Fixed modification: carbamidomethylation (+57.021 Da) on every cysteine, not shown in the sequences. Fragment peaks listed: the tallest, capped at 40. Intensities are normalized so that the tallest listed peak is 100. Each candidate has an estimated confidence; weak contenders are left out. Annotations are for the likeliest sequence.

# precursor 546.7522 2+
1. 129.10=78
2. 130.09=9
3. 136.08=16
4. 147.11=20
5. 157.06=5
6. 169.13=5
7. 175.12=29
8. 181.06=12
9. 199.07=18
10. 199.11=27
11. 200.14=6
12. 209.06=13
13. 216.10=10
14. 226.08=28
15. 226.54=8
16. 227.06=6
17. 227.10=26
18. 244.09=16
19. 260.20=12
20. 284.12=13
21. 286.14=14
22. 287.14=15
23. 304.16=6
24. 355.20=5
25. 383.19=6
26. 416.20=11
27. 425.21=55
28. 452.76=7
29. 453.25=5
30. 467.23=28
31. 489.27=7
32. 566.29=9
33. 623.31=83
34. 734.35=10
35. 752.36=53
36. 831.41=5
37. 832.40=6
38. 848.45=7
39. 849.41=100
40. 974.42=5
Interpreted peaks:
mz,ion
136.08,imm. Y
175.12,y1
199.11,internal PE-CO
216.10,a2
226.08,b2-H2O
227.06,b2-NH3
227.10,internal PE
244.09,b2
284.12,internal PEG
286.14,internal EGV
304.16,y2
383.19,internal PEGV
416.20,y7-H2O^2+
425.21,y7^2+
467.23,y3
566.29,y4
623.31,y5
734.35,y6-H2O
752.36,y6
849.41,y7
First choice: ENPEGVYER
Confidence: almost certain, 99%
PTMs: none
Backbone bonds with an ion: 7 of 8
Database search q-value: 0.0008
Neutral mass: 1091.490 Da

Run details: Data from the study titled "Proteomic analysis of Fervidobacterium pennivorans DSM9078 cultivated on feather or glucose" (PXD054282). Species of origin: Fervidobacterium pennivorans DSM 9078. Experimental condition: strain: DSM 9078; genome: CP003260. The proteins had been digested by trypsin. The mass spectrometer used for acquisition was Orbitrap Exploris 480.